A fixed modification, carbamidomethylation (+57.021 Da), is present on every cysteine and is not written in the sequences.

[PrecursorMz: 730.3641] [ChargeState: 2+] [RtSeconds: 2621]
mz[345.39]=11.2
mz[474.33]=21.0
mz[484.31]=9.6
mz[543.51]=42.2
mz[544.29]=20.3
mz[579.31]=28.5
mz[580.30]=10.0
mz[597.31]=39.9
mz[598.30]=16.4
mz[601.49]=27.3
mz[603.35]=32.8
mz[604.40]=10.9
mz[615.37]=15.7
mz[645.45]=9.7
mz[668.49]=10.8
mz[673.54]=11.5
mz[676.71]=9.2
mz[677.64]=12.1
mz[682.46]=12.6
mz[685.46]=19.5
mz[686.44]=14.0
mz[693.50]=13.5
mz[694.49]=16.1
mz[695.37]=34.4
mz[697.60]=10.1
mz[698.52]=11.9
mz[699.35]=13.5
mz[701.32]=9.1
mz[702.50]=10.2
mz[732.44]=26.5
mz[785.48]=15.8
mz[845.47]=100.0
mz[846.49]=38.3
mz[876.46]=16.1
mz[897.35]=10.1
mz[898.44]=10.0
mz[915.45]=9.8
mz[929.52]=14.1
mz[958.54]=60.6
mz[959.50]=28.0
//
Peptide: EEDKLLEEELGR
Certainty: near certain
Modified residues: none
Chemical formula: C61H102N16O25
Matched intensity: 51%
Backbone bonds with an ion: 7 of 11
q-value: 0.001
Source protein: Methyltransferase type 11 domain-containing protein (PP_4143, Q88FF4)
Residues: 44-55
Assigned peaks:
345.39 y3+
474.33 y4+
484.31 b4-H2O+
597.31 b5-H2O+
601.49 y10++
603.35 y5+
604.40 y5+ isotope
615.37 b5+
732.44 y6+
845.47 y7+
846.49 y7+ isotope
958.54 y8+
959.50 y8+ isotope

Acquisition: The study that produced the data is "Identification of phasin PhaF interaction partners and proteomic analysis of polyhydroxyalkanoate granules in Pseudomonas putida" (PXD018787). The sample originates from Pseudomonas putida KT2440. Conditions of this sample: strain: KT2440; material: PHA granules; medium: M63 nitrogen-limited minimal medium with 15 mM sodium octanoate; time: 24 hours; extract: sucrose gradient granule isolation. The protease here was trypsin. Run on LTQ Orbitrap Velos, fragmented with CID. Fragment masses are of low resolution, good to about 0.5 m/z.